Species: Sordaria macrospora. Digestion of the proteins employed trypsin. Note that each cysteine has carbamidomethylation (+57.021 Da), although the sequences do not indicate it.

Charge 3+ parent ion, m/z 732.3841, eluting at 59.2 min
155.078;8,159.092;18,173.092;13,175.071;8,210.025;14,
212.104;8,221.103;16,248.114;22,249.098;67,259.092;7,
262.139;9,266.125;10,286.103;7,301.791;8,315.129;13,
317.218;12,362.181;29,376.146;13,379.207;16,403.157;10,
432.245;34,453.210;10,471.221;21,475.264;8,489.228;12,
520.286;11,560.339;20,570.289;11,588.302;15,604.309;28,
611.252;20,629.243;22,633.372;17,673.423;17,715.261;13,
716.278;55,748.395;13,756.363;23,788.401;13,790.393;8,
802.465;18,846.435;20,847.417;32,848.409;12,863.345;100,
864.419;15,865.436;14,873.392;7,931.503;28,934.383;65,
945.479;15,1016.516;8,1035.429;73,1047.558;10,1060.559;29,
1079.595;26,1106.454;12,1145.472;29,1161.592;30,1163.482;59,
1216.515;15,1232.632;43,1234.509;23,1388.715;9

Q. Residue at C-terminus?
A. K = lysine.

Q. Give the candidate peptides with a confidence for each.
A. QHILEWGVATEEELKGLDK
Match probability: 0.99
Other contenders: none

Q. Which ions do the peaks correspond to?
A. {"W immonium": 159.092, "b2-H2O": 248.114, "b2-NH3": 249.098, "y2": 262.139, "b2": 266.125, "b3-NH3": 362.181, "b3": 379.207, "y4": 432.245, "b4-NH3": 475.264, "y5": 560.339, "b5-NH3": 604.309, "y6": 673.423, "b6-NH3": 790.393, "y7": 802.465, "b7-H2O": 846.435, "b7-NH3": 847.417, "y8": 931.503, "b8-H2O": 945.479, "b9-H2O": 1016.516, "y9": 1060.559, "y10": 1161.592, "y11": 1232.632, "y13": 1388.715}
Probable second peptide in the scan: DRDSHPNESEDGKGEEVWIDLPTFR, charge 4, m/z 732.84; its peaks: y4 520.286, b5 611.252, y5 633.372, y6 748.395, y8 1047.558